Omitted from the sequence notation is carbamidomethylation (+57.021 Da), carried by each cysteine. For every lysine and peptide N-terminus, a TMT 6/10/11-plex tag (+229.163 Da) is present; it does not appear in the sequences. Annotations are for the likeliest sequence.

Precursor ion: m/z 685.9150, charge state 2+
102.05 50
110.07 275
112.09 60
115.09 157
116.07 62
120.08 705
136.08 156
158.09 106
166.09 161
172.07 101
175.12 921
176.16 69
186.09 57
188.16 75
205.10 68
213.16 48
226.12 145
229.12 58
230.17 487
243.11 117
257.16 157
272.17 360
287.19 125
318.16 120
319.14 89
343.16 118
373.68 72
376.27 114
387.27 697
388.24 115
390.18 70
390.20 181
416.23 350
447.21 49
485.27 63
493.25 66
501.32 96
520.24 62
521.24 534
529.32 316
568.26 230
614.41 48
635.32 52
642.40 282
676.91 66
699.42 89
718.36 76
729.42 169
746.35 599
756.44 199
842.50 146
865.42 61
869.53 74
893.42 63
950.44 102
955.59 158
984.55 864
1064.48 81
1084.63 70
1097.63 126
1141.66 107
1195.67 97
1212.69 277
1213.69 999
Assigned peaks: 175.12 [y1], 387.27 [y3], 729.42 [y7], 842.50 [y8], 955.59 [y9], 1084.63 [y10], 287.19 [b1], 416.23 [b2], 529.32 [b3], 642.40 [b4], 699.42 [b5], 756.44 [b6], 869.53 [b7], 984.55 [b8], 1097.63 [b9], 158.09 [y1-NH3], 257.16 [y2-NH3], 485.27 [y4-NH3], 388.24 [a2], 501.32 [a3], 614.41 [a4], 676.91 [precursor-H2O++], 213.16 [internal-IV], 229.12 [internal-LD], 343.16 [internal-GGLD], 102.05 [imm. E], 112.09 [imm. R-NH3], 230.17 [intact tag]
Candidate peptides:
1) GELIGGLDIVR (99%)
Molecular formula: C58[13C]4H108N15[15N]O18
Theoretical neutral mass: 1369.8132 Da
Intensity explained: 48%
Backbone bonds with an ion: 10 of 10
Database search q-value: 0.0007
From protein: Thioredoxin domain-containing protein (NEMVEDRAFT_v1g89807, A7RQK5)
Position in protein: 277-287
Protein's organism: Nematostella vectensis
Neutral mass: 1369.815 Da
Order not shown by the fragments: none

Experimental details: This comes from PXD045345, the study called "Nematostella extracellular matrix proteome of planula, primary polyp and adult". This one is from Nematostella vectensis. Sample conditions: material: decellularized mesoglea (extracellular matrix). Digestion of the proteins employed trypsin. Instrument used: Q Exactive.